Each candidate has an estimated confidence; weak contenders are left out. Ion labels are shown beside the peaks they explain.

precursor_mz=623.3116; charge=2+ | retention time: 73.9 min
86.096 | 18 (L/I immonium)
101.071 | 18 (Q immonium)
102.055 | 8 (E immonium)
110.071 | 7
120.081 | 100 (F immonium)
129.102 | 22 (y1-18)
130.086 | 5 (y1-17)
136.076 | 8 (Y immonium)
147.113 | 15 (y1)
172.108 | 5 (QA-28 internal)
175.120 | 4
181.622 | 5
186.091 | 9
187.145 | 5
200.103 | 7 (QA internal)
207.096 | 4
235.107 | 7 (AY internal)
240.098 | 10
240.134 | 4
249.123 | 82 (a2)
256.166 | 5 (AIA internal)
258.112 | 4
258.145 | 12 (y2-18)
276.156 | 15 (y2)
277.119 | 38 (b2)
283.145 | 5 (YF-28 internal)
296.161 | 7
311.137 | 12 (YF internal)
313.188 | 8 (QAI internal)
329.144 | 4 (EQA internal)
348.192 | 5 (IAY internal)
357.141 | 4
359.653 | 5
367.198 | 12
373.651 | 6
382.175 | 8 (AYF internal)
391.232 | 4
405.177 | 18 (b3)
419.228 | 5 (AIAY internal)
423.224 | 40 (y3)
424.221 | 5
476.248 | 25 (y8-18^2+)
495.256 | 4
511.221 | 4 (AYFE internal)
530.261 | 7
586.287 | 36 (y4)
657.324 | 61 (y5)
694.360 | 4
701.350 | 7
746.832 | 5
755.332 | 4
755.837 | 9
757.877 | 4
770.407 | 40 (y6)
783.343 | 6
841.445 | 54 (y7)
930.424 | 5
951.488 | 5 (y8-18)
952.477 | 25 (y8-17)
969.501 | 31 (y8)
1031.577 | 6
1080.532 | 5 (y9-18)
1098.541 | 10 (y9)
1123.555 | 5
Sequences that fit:
1. FEQAIAYFEK (confident)
Modified residues: none | Chemical formula: C60H84N12O17 | Monoisotopic mass: 1244.6077 Da | Error: +0.7 ppm | Intensity explained: 82% | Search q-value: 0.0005 | Measured neutral mass: 1244.609 Da | Stretches of unproven order: none

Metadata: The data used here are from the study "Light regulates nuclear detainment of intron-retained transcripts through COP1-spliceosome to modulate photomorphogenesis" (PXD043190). The sample was prepared from Arabidopsis thaliana. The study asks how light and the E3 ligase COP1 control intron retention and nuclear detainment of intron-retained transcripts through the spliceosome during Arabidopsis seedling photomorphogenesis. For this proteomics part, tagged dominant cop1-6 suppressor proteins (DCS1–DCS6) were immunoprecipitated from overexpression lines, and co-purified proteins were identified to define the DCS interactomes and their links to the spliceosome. Conditions of this sample: genotype: DCS3 overexpression (HA tag); treatment: immunoprecipitation bait DCS3 (HA tag). Proteolytic enzyme: trypsin. Instrument = Orbitrap Fusion; fragmentation = HCD.